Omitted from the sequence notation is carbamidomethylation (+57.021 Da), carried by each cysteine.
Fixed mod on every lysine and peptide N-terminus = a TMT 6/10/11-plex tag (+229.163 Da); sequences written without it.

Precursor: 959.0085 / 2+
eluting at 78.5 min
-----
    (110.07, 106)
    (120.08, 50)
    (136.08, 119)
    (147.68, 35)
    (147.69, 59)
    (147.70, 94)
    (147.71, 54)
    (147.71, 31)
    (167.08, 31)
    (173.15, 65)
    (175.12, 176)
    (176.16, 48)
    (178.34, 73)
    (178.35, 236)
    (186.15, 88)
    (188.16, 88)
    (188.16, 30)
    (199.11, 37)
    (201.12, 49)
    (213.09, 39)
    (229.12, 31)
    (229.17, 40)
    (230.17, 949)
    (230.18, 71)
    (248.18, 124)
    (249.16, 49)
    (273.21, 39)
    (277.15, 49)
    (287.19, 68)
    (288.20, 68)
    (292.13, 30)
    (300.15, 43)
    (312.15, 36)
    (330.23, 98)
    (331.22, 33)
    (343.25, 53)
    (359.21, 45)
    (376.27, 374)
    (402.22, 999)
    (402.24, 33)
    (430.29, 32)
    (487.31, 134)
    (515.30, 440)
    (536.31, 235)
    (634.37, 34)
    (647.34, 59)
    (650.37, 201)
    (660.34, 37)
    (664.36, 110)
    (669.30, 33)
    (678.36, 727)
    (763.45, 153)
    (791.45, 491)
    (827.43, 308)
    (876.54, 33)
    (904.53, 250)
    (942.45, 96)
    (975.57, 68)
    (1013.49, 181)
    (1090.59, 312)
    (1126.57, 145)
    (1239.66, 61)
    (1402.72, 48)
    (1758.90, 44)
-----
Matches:
- GDIYLLADYQCK, 99%
Calculated monoisotopic mass: 1916.0119 Da
Matched intensity: 76%
Cleavages seen: 11 of 11
Neutral mass: 1916.002 Da
Peak identities: 136.08 [immonium Y] | 201.12 [int(DI-28)] | 229.12 [int(DI)] | 230.17 [cleaved tag] | 249.16 [int(IY-28)] | 277.15 [int(IY)] | 287.19 [b1] | 292.13 [int(YQ)] | 300.15 [int(LAD)] | 376.27 [y1] | 402.22 [b2] | 487.31 [a3] | 515.30 [b3] | 536.31 [y2] | 647.34 [y3-17] | 650.37 [a4] | 664.36 [y3] | 678.36 [b4] | 763.45 [a5] | 791.45 [b5] | 827.43 [y4] | 876.54 [a6] | 904.53 [b6] | 942.45 [y5] | 975.57 [b7] | 1013.49 [y6] | 1090.59 [b8] | 1126.57 [y7] | 1239.66 [y8] | 1402.72 [y9]

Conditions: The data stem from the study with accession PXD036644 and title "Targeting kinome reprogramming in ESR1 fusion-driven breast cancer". Species listed for the study: Homo sapiens and Mus musculus. Sample details: material: patient-derived xenograft tumor; clinical group: ER-positive breast cancer; fraction: 05. Protease: trypsin. Precursors were fragmented using HCD; instrument: LTQ Orbitrap.